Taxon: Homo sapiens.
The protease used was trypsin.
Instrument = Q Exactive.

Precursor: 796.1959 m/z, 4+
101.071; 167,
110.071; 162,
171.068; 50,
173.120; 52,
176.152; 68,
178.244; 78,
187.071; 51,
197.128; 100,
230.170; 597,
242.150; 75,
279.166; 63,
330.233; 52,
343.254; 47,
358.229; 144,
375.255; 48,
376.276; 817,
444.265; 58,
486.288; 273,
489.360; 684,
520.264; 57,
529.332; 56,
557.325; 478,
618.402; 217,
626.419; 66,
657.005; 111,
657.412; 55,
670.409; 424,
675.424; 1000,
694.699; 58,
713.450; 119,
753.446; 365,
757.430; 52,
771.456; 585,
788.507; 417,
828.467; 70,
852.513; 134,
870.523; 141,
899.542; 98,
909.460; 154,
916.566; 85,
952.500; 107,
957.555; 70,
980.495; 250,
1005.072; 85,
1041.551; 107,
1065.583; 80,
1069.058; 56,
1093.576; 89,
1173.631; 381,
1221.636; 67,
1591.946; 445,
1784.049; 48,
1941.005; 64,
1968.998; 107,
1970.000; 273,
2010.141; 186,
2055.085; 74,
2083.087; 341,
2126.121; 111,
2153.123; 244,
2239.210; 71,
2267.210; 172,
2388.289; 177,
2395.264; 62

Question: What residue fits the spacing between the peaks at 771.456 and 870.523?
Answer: Between the peaks lies a gap of 99.067, matching valine (V), for which the residue mass is 99.068.

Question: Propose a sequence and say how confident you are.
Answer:
- [+229.1629]-QQALTVSTDPEHRFELALQLGELK[+229.1629]: 0.99

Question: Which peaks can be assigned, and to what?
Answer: 101.071 is immonium Q, 110.071 is immonium H, 187.071 is internal-GE, 230.170 is tag ion, 242.150 is internal-LQ, 330.233 is a1, 358.229 is b1, 376.276 is y1, 486.288 is b2, 489.360 is y2, 520.264 is internal-PEHR, 529.332 is a3, 557.325 is b3, 618.402 is y3, 657.005 is b15^3, 657.412 is y4-H2O, 670.409 is b4, 675.424 is y4, 694.699 is b16^3, 753.446 is b5-H2O, 771.456 is b5, 788.507 is y5, 852.513 is b6-H2O, 870.523 is b6, 899.542 is y6-NH3, 916.566 is y6, 957.555 is b7, 1005.072 is y15^2, 1041.551 is b16^2, 1173.631 is b9, 1941.005 is a15, 1968.998 is b15, 2153.123 is b17

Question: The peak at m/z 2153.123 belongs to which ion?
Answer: The peak at m/z 2153.123 belongs to b17, i.e. the first 17 residues (QQALTVSTDPEHRFELA), charge 1+.

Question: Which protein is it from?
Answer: Coatomer subunit beta' (COPB2, P35606), residues 632 to 655.

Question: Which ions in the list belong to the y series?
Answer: y1, y2, y3, y4, y5, y6 and y15.